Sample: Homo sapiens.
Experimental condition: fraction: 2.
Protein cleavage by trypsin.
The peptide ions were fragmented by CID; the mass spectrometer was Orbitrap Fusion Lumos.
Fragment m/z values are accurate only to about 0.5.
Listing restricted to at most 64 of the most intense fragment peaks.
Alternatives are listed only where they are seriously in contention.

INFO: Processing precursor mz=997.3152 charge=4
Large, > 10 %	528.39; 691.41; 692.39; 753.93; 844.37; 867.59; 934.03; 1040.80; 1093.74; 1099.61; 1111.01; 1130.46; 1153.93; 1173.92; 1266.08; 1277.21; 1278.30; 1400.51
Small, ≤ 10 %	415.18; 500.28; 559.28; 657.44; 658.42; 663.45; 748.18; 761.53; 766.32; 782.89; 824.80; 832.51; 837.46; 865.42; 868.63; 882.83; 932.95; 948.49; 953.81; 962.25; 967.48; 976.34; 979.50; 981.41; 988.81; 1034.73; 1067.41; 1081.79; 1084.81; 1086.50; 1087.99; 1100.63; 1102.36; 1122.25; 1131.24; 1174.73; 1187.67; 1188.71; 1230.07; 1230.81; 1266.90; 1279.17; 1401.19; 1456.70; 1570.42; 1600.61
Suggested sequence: (tmt)-ANLYPPSNTPGDALSPGGGLRPNGQTK(tmt)PLPALK(tmt)
Confidence in the match: 0.99
Other candidates: n/a
Chemical formula: C170[13C]12H296N45[15N]3O51
Monoisotopic mass: 3985.2358 Da
Mass error: -1.0 ppm
Protein's organism: Homo sapiens
Residues whose order the peaks leave open: A1-N2, P5-N8, P10-D12, A13-L14, G17-K27, P28-L29, P30-K33
Fragment matches: 415.18: b2; 500.28: a3; 528.39: b3; 657.44: y4; 658.42: y4 13C; 663.45: y8²⁺ or a4; 691.41: b4; 692.39: b4 13C; 753.93: y18³⁺; 844.37: y21³⁺; 867.59: y6; 868.63: y6 13C; 934.03: y24³⁺; 1040.80: b27³⁺; 1081.79: y17²⁺; 1086.50: b8; 1099.61: y29³⁺; 1111.01: b29³⁺; 1130.46: y18²⁺; 1153.93: y30³⁺; 1173.92: y19²⁺; 1187.67: b9; 1188.71: b9 13C; 1266.08: y21²⁺; 1400.51: y24²⁺; 1456.70: b12